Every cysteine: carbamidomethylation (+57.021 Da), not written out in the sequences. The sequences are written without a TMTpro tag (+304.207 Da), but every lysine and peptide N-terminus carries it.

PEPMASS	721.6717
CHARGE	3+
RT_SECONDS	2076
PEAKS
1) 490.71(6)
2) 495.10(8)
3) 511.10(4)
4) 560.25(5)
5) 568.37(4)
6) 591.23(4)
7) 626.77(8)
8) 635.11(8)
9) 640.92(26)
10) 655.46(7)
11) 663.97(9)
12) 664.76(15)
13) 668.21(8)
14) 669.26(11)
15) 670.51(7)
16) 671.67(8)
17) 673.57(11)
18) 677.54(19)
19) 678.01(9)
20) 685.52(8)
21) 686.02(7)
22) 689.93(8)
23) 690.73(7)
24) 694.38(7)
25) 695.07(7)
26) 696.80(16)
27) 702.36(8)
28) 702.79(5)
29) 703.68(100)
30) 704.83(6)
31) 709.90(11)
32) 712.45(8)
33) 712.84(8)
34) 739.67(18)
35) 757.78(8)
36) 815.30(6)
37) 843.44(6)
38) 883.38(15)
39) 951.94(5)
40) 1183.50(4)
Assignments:
ion	m/z
y9	883.38
y13	1183.50
b3 +GPT	560.25
b6 +PGE	843.44
b10^2+	591.23
b11^2+ +V	640.92
b17^2+	951.94
b17^3+	635.11
b18^3+ +Q	678.01
b19^3+ +G	696.80
Candidate: GPTPGEHGSGVPHDGSEQGG
Chance of being right: 90%
Molecular formula: C83[13C]7H136N26[15N]2O34
Precursor error: -0.8 ppm
Intensity explained: 22%
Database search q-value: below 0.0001
From protein: histidine kinase (KY5_7160, A0A291QKT2)
Location: 613-632
Organism: Streptomyces formicae
Measured neutral mass: 2161.993 Da

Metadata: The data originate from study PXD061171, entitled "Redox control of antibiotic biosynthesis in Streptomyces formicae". Species of origin: Streptomyces formicae. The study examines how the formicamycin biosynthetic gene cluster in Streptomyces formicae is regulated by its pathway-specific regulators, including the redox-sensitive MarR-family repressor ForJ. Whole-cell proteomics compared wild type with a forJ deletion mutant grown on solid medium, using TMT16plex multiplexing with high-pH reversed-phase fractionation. Digested with trypsin. How were the spectra acquired? On Orbitrap Eclipse, using CID. Low-resolution MS/MS; allow 0.5 m/z on fragment masses.